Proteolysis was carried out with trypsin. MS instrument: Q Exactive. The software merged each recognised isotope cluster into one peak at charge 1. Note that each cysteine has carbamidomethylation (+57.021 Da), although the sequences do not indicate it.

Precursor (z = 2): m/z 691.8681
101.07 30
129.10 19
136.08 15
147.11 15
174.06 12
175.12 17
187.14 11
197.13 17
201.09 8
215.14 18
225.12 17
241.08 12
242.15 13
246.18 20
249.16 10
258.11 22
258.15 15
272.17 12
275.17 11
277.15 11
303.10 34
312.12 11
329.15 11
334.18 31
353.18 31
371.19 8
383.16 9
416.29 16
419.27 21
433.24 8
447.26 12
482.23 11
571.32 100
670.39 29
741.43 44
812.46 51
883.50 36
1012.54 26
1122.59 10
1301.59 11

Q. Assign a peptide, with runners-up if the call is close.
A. ELQEAAAVPTTPR
Estimated confidence: 0.99

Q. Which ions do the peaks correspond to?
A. 571.32 -> y5 | 812.46 -> y8 | 741.43 -> y7 | 883.50 -> y9 | 353.18 -> b3-H2O | 101.07 -> immonium Q | 670.39 -> y6 | 1012.54 -> y10 | 258.11 -> int(QE) | 215.14 -> a2 | 175.12 -> y1 | 225.12 -> b2-H2O | 197.13 -> int(VP) | 242.15 -> int(LQ) | 272.17 -> y2 | 329.15 -> int(QEA) | 482.23 -> b4-H2O | 1122.59 -> y11-H2O | 433.24 -> y9-H2O++ | 371.19 -> b3 | 201.09 -> int(EA)

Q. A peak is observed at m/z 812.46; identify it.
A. Assignment for m/z 812.46: y8, i.e. the last 8 residues (AAVPTTPR), charge 1+.

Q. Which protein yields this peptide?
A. Msx2-interacting protein (SPEN, Q96T58), residues 1937 to 1949.

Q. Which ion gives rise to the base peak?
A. Assignment for m/z 571.32: y5, i.e. the last 5 residues (PTTPR), charge 1+.